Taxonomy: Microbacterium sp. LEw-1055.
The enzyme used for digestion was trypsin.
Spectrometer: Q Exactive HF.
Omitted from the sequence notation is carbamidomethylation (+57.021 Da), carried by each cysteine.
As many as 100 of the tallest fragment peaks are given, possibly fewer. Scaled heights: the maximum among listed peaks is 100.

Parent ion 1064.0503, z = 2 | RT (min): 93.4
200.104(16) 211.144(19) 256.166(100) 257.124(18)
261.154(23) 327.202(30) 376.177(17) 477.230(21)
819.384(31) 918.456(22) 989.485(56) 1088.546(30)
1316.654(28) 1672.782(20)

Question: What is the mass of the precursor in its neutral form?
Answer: The neutral mass is 2126.086 Da, from (m/z − 1.00728) × 2.

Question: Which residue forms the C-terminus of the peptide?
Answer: Lysine, K.

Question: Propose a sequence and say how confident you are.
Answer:
1) AALAQGADLDIVAVNDLTDNK (confidence 0.99)

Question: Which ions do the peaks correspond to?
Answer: 256.17 (b(3)+), 989.49 (y(9)+), 819.38 (y(7)+), 1088.55 (y(10)+), 327.20 (b(4)+), 1316.65 (y(12)+), 261.15 (y(2)+), 918.46 (y(8)+), 477.23 (y(4)+), 257.12 (internal-AQG), 376.18 (y(3)+), 200.10 (internal-AQ)